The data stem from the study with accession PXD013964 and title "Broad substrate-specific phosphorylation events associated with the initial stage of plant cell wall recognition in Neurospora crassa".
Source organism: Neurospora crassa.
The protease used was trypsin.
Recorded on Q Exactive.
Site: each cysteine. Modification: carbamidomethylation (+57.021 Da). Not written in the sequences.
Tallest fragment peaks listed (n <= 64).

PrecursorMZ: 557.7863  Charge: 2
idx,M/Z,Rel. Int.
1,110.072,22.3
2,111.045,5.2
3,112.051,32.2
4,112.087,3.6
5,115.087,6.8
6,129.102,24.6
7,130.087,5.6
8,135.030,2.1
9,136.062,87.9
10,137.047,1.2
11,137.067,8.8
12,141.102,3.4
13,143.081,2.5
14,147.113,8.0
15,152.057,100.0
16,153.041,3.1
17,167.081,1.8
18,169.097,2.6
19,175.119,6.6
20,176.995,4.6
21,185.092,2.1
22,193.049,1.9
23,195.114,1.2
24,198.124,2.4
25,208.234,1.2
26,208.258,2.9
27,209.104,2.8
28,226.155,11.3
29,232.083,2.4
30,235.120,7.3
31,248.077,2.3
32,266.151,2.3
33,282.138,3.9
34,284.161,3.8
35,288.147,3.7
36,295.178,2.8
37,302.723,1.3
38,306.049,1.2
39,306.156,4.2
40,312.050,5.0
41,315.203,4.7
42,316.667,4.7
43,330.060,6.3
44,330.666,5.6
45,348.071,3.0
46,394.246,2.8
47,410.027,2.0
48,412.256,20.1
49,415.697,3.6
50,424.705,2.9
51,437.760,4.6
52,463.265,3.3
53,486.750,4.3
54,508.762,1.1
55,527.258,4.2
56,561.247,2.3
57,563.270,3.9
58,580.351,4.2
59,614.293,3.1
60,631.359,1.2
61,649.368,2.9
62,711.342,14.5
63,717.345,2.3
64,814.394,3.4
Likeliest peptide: AAPKS[Phospho]PAPPAK, very likely
PTMs: phosphorylation on S5 | Calculated mass: 1113.5584 Da | Precursor mass error: -0.3 ppm | Organism: Neurospora crassa | Observed mass: 1113.558 Da | Peptide ends: one end was not made by the enzyme
Peaks accounted for:
* 115.09 = a2
* 129.10 = y1-H2O
* 130.09 = y1-NH3
* 143.08 = b2
* 147.11 = y1
* 315.20 = y3
* 394.25 = y4-H2O
* 412.26 = y4
* 437.76 = y9-H3PO4(2+)
* 486.75 = y9(2+)
* 580.35 = y6
* 649.37 = y7-H3PO4